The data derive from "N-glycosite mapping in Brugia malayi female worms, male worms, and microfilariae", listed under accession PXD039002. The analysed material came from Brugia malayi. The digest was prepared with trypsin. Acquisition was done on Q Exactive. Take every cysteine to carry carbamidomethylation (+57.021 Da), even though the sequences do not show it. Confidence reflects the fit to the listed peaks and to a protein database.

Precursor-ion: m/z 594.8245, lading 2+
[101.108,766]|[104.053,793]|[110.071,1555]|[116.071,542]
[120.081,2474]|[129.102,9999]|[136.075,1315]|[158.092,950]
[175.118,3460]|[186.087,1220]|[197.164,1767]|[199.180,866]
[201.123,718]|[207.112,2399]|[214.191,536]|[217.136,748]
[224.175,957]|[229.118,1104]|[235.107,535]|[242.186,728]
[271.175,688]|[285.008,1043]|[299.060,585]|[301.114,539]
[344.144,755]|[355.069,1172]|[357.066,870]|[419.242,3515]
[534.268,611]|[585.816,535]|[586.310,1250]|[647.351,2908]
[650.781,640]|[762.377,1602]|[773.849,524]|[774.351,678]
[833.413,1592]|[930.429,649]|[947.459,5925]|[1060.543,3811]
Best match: KLNADLDMLR [0.99]
Elemental formula: C50H89N15O16S; Calculated mass: 1187.6332 Da; Intensity explained: 56%; Measured neutral mass: 1187.634 Da
Fragment matches: y8 947.459; y9 1060.543; y3 419.242; y1 175.118; y5 647.351; y6 762.377; y7 833.413; parent-NH3²⁺ 586.310; internal NA 186.087; internal DL 229.118; b2-H2O 224.175; y1-NH3 158.092; M immonium 104.053; a1 101.108; internal DLD 344.144; b2 242.186; internal DL-CO 201.123; y2-NH3 271.175; y8-NH3 930.429; y4 534.268; internal NAD 301.114; a2 214.191; parent-H2O²⁺ 585.816